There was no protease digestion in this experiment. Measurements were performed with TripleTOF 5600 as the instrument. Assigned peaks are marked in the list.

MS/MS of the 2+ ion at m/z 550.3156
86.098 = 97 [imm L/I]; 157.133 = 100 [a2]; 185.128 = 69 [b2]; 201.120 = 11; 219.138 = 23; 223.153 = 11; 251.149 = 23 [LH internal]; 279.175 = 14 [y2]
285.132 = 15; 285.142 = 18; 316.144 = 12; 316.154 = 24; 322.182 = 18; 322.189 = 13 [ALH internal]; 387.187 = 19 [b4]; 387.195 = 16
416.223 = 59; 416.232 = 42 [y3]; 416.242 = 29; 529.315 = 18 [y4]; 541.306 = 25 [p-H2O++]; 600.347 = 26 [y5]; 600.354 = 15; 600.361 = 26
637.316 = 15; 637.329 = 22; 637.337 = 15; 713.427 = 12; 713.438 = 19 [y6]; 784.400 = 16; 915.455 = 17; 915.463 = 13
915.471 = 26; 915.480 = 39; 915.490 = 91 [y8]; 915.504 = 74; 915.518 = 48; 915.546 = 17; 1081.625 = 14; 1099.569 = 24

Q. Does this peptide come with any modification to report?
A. None to report.

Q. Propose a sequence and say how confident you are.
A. ALSDLALHFL (very strong, 99%)

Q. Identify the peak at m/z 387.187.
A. That peak, m/z 387.187, is b4: the first 4 residues (ALSD), charge 1+.

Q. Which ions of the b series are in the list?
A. b2 and b4.

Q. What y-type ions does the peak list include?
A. y2, y3, y4, y5, y6 and y8.

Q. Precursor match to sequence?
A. theoretical_mz=550.3109; error=+8.5 ppm.